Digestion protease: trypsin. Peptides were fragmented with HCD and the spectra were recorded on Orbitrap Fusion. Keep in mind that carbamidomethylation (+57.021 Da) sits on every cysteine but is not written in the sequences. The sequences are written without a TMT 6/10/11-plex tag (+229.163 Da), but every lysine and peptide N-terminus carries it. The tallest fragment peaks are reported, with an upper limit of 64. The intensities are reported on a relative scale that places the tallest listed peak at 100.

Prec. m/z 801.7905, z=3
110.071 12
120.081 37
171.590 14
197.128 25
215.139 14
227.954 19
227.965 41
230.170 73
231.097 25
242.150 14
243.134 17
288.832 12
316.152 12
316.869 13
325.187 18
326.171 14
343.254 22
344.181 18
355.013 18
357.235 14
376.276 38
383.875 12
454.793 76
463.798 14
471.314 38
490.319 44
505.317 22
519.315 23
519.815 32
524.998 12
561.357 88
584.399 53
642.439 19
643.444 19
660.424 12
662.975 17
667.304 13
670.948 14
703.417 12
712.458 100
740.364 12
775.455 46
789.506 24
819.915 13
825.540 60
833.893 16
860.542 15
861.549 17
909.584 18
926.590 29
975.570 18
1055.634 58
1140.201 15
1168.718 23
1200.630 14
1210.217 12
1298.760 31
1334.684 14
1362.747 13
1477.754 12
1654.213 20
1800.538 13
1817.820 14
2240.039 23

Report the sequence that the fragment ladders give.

Converting the precursor at m/z 801.7905 (3+) to neutral mass gives 2402.350 Da.

For the y series, read from the C-terminus and start from water plus a proton (19.018):
y1 376.276: +357.258 = K(+229.16)
y2 490.319: +114.043 = N
y3 561.357: +71.038 = A
y4 660.424: +99.067 = V
y5 775.455: +115.031 = D
y7 975.570: +200.115 = perhaps L/I + S, or T + V (order unknown)
From the last y ion to the whole peptide (MH+): 1427.79 = a gap of unknown composition

b ladder, starting at 1.007 for a proton, read from the N-terminus:
b1 343.254: +342.247 = L/I with the terminal +229.16
b2 471.314: +128.060 = Q
b3 584.399: +113.085 = L/I
b4 712.458: +128.059 = Q
b5 825.540: +113.082 = L/I
b6 926.590: +101.050 = T
b7 1055.634: +129.044 = E
b8 1168.718: +113.084 = L/I

From b 1168.718, y 975.570 and the neutral mass: 260.08 = perhaps E + M (order unknown)

Result: LQLQLTEL<260.08><200.115>DVANK, incomplete where a mass is shown. Any L could be I.

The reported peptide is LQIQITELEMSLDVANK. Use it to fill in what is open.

EM weighs 260.083, for the gap of 260.08.
SL weighs 200.116, for the gap of 200.115.
The whole peptide comes to 2402.350 Da, against 2402.350 measured.

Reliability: 99%
Peaks accounted for: 376.276 is y1; 490.319 is y2; 561.357 is y3; 660.424 is y4; 775.455 is y5; 975.570 is y7; 343.254 is b1; 471.314 is b2; 584.399 is b3; 712.458 is b4; 825.540 is b5; 926.590 is b6; 1055.634 is b7; 1168.718 is b8; 316.152 is internal SLD; 326.171 is internal ITE-H2O; 344.181 is internal ITE; 230.170 is intact tag